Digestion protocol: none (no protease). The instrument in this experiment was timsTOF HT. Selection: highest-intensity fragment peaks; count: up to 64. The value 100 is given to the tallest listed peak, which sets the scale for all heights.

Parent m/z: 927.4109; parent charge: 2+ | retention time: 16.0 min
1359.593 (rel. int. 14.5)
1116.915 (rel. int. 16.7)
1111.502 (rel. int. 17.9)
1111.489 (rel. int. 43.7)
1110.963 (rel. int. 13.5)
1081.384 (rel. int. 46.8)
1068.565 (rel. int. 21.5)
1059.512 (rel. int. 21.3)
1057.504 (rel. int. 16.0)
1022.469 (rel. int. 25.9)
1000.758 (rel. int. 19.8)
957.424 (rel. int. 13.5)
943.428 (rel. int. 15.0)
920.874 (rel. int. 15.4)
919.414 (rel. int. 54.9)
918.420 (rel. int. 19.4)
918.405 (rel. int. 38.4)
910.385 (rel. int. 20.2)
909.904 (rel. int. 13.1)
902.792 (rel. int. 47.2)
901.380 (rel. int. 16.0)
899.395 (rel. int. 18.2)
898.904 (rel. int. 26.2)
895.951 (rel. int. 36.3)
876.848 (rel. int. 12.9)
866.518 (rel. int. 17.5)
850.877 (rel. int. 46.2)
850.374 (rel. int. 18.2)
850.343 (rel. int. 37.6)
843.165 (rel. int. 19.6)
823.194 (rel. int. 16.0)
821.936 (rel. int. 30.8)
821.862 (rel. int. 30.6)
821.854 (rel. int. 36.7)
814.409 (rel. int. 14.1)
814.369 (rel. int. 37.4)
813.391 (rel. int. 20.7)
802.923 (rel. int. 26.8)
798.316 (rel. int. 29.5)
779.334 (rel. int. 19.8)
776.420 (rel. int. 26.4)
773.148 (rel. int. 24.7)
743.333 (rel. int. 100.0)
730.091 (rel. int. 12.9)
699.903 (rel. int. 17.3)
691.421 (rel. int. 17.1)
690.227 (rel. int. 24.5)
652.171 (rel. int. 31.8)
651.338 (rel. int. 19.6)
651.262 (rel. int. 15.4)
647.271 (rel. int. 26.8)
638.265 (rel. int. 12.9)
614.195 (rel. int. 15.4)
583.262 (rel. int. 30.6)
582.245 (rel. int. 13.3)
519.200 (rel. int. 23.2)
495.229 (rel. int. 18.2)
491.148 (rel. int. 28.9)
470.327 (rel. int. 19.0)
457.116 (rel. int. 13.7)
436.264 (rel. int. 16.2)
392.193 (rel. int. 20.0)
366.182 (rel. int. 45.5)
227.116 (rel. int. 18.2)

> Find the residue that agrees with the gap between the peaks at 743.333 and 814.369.
The observed gap, 71.036, agrees with the residue mass of alanine (A), 71.037.

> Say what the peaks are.
y7 = 743.333, y8 = 814.369, y9 = 943.428, y13 = 1359.593, y16++ = 821.862, y17++ = 850.374, y18++ = 898.904, b5 = 366.182, b6 = 495.229, b7 = 582.245, b9 = 798.316, b12 = 1111.489, b8-H2O = 651.262, precursor-H2O++ = 918.405

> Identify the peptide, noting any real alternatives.
GPGPGESSELEAPGSPDDR (very high, 99%)

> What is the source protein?
Transmembrane protein 242 (Tmem242, Q8VCR3), residues 5 to 23.